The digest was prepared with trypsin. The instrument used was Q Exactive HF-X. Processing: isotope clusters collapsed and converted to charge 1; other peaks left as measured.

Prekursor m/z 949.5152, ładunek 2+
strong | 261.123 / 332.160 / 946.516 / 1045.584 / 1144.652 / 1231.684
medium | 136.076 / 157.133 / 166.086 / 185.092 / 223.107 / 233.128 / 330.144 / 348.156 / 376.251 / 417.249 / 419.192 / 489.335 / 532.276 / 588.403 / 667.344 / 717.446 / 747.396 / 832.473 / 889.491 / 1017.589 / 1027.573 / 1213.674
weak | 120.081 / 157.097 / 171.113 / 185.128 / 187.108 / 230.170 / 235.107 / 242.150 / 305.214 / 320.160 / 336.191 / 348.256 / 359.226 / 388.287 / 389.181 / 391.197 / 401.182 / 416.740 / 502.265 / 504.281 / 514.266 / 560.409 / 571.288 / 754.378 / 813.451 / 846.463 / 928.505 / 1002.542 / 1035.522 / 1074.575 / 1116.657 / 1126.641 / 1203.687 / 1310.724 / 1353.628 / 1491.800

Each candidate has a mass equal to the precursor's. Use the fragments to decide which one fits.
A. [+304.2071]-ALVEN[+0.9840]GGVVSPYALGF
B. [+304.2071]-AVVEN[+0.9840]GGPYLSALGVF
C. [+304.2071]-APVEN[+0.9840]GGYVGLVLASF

A. The b and y ions that match come to 16 for A, 2 for B and 2 for C.

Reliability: confident, 99%
Fragment matches:
| m/z | ion |
|---|---|
| 120.081 | immonium F |
| 136.076 | immonium Y |
| 157.097 | internal GV |
| 157.133 | internal AL-CO |
| 166.086 | y1+ |
| 171.113 | internal LG |
| 185.092 | internal SP |
| 185.128 | internal AL |
| 187.108 | internal VS |
| 223.107 | y2+ |
| 233.128 | internal PY-CO |
| 235.107 | internal YA |
| 242.150 | internal ALG |
| 261.123 | internal PY |
| 305.214 | whole tag |
| 330.144 | internal SPY-H2O |
| 332.160 | internal PYA |
| 336.191 | y3+ |
| 348.156 | internal SPY |
| 348.256 | a1+ |
| 376.251 | b1+ |
| 419.192 | internal SPYA |
| 489.335 | b2+ |
| 502.265 | internal PYALG |
| 560.409 | a3+ |
| 588.403 | b3+ |
| 667.344 | y6+ |
| 717.446 | b4+ |
| 754.378 | y7+ |
| 832.473 | b5+ |
| 889.491 | b6+ |
| 928.505 | b7-H2O+ |
| 946.516 | b7+ |
| 1017.589 | a8+ |
| 1027.573 | b8-H2O+ |
| 1045.584 | b8+ |
| 1116.657 | a9+ |
| 1126.641 | b9-H2O+ |
| 1144.652 | b9+ |
| 1203.687 | a10+ |
| 1213.674 | b10-H2O+ |
| 1231.684 | b10+ |
| 1310.724 | b11-H2O+ |
| 1491.800 | b12+ |